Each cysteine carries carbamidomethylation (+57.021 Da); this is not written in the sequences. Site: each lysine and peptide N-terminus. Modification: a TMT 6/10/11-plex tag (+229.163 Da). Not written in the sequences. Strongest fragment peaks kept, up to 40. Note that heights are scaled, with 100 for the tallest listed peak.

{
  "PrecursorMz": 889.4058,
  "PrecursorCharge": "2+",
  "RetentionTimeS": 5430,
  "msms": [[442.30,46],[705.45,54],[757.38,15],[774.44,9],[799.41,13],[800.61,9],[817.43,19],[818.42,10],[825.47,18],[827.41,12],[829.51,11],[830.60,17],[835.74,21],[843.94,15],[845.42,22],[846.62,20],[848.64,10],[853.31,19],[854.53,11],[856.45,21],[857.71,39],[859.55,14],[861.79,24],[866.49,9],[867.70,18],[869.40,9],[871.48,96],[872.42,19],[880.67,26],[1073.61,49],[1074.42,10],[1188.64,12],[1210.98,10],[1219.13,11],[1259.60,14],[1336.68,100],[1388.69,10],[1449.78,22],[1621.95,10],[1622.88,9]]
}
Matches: {"CEADINECDIPGR": 0.99}
Mods: only the fixed ones | Molecular formula: C68[13C]4H117N20[15N]O27S2 | Calculated monoisotopic mass: 1776.7974 Da | Error: -0.2 ppm | Share of listed intensity explained: 40% | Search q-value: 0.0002 | Protein: Neurogenic locus notch homolog protein 2 (Notch2, O35516) | Position in protein: 179-191 | Species: Mus musculus | Order not shown by the fragments: I5-D9, P11-R13
Peaks accounted for: 442.30: y4; 705.45: b4; 829.51: y7-NH3; 880.67: prec-H2O++; 1073.61: y9; 1074.42: y9 isotope; 1188.64: y10; 1259.60: y11; 1336.68: b9; 1388.69: y12; 1449.78: b10

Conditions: The sample material stems from Mus musculus. A biotinylated, photoreactive chemoproteomics probe mimicking the osteogenic oxysterol 20(S)-hydroxycholesterol was used to map its protein interactors in membranes of living mouse fibroblasts. Probe pulldowns with competition by 20(S)-hydroxycholesterol and related sterols were quantified by TMT multiplexing or label-free analysis. Recorded for this sample: strain: NIH3T3; material: cell lysate; extract: biotinylated 20(S)-hydroxycholesterol probe pulldown; method: TMT10plex labelling, real-time search. Protease used: trypsin. How were the ions fragmented? By CID. The fragment scans are low resolution (about ±0.5 m/z).